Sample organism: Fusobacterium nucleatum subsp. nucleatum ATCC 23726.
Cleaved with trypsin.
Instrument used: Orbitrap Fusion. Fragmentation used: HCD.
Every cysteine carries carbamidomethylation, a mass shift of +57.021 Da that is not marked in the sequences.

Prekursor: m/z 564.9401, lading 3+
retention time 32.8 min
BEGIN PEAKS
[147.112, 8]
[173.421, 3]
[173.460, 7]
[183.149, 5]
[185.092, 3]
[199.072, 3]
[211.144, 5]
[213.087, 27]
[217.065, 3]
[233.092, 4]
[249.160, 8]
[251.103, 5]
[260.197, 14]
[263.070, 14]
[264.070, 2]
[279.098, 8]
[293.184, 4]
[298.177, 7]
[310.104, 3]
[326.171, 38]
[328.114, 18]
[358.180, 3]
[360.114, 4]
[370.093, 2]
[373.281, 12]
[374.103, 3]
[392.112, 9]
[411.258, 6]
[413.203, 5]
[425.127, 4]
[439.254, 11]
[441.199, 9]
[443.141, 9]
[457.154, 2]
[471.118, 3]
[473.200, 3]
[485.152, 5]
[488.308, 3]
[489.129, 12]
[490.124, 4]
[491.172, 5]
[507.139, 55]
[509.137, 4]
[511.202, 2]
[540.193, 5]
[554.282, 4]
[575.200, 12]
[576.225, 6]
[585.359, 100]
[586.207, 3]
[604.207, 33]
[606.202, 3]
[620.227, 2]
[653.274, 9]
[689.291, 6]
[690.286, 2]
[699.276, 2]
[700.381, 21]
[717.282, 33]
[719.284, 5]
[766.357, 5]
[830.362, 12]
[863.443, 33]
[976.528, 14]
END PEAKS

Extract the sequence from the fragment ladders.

Precursor record: m/z 564.9401 | charge 3+ | neutral mass 1691.798 Da.

y series, C-terminal end first, starting from the mass of water plus a proton (19.018):
y1 147.112: +128.094 = K
y2 260.197: +113.085 = L/I
y3 373.281: +113.084 = L/I
y4 488.308: +115.027 = D
y5 585.359: +97.051 = P
y6 700.381: +115.022 = D
y7 863.443: +163.062 = Y
y8 976.528: +113.085 = L/I
Delta mass, final y ion to intact peptide (MH+): 716.28 = an unassigned stretch

b ladder from the N-terminus, baseline proton = 1.007:
b2 263.070: +262.063 = possibly D + M(+15.99), or M + M
b3 392.112: +129.042 = E
b4 507.139: +115.027 = D
b6 717.282: +210.143 = possibly L/I + P
b7 830.362: +113.080 = L/I

Partial sequence: (262.063 Da)ED(210.143 Da)LYDPDLLK. Mass does not tell L from I, so L stands for either.

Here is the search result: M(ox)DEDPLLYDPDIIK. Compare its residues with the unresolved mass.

262.063 = M(ox)D (calculated 262.062)
210.143 = PL (calculated 210.137)
The peptide's calculated mass is 1691.796 Da.

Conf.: 99%
Ion assignments: 585.359 y5, 507.139 b4, 326.171 internal DPL, 863.443 y7, 717.282 b6, 213.087 internal DP, 700.381 y6, 328.114 b3-CH4SO, 976.528 y8, 263.070 b2, 260.197 y2, 489.129 b4-H2O, 373.281 y3, 830.362 b7, 439.254 internal DPLL, 443.141 b4-CH4SO, 392.112 b3, 653.274 b6-CH4SO, 441.199 internal DPDI, 279.098 internal YD, 147.112 y1, 183.149 internal PL-CO, 251.103 internal YD-CO, 211.144 internal PL, 766.357 b7-CH4SO, 540.193 b5-CH4SO, 293.184 y5^2, 488.308 y4, 374.103 b3-H2O, 199.072 b2-CH4SO, 185.092 internal DP-CO, 457.154 internal DEDP